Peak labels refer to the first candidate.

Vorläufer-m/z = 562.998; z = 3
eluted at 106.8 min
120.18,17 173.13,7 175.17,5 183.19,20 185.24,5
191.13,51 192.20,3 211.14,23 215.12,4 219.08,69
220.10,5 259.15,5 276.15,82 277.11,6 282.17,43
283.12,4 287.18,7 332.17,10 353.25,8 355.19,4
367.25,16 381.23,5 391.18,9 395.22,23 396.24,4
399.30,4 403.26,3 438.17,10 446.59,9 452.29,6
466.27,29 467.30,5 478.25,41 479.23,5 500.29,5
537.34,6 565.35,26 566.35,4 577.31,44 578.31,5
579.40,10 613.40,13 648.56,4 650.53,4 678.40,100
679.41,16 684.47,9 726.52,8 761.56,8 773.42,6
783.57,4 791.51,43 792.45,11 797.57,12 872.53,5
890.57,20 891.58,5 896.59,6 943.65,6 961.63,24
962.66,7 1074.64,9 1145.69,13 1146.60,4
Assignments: y1 175.17 | y2 276.15 | y3 391.18 | y4 478.25 | y5 577.31 | y6 678.40 | y7 791.51 | y8 890.57 | y9 961.63 | y10 1074.64 | y11 1145.69 | b2 219.08 | b3 332.17 | b6 613.40 | b7 726.52 | b8 797.57 | b8²⁺ 399.30 | b9 896.59 | y2-NH3 259.15 | y7-H2O 773.42 | y8-H2O 872.53 | a2 191.13 | F immonium 120.18 | y4 iso1 479.23 | y5 iso1 578.31 | y6 iso1 679.41 | y7 iso1 792.45 | y8 iso1 891.58 | y9 iso1 962.66 | y11 iso1 1146.60
Suggested sequence: AFIPLAIAVLTVSDTR [99%]
Modified residues: none
Molecular formula: C78H131N19O22
Calculated monoisotopic mass: 1685.9716 Da
Matched intensity: 66%
Bonds covered: 13 of 15
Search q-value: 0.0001
Observed mass: 1685.972 Da

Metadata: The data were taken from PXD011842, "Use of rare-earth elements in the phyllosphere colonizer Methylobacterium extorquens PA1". The sample under study is from Methylorubrum extorquens PA1. Sample conditions: strain: PA1; material: bacterial cells. Proteolysis: trypsin. Spectra from Orbitrap Fusion, fragmentation method HCD. Fragment m/z values are accurate only to about 0.5.